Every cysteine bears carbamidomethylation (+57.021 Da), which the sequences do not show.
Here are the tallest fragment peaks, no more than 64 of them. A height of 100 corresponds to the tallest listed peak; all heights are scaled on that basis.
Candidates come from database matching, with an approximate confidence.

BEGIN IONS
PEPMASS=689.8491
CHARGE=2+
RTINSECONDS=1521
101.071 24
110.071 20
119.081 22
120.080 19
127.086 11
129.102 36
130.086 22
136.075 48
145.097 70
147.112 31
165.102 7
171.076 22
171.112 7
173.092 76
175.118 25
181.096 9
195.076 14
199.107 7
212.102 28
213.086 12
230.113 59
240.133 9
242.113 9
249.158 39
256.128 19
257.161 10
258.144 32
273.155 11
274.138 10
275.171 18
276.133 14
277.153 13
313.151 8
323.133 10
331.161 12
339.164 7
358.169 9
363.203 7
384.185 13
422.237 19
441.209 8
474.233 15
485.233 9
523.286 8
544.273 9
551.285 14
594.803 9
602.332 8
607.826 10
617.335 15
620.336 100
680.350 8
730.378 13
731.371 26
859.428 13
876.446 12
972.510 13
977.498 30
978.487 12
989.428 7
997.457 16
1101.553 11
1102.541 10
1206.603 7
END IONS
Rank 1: TATQTQQPTFQK 0.99
Calculated mass: 1377.6888 Da
Error: -3.8 ppm
Bond coverage: 9 of 11
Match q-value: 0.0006
Observed mass: 1377.684 Da
Order not shown by the fragments: T1-A2
Assignments: {"Imm-Q": 101.071, "Imm-F": 120.080, "y1-H2O": 129.102, "y1-NH3": 130.086, "a2": 145.097, "y1": 147.112, "int(PT-CO)": 171.112, "b2": 173.092, "int(PT-H2O)": 181.096, "int(PT)": 199.107, "int(TQ-H2O)": 212.102, "int(TQ)": 230.113, "b3-H2O": 256.128, "y2-H2O": 257.161, "y2-NH3": 258.144, "b3": 274.138, "y2": 275.171, "int(FQ)": 276.133, "int(TQT-H2O)": 313.151, "int(TQT)": 331.161, "int(QTQ)": 358.169, "b4-H2O": 384.185, "y3": 422.237, "int(QPTF)": 474.233, "b5-H2O": 485.233, "y4": 523.286, "y9-H2O^2": 544.273, "y10-H2O^2": 594.803, "y5-H2O": 602.332, "y5": 620.336, "y6-H2O": 730.378, "y6-NH3": 731.371, "y7-NH3": 859.428, "y7": 876.446, "y8": 977.498, "y10": 1206.603}

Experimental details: The sample was digested using trypsin. Setup: Q Exactive, HCD.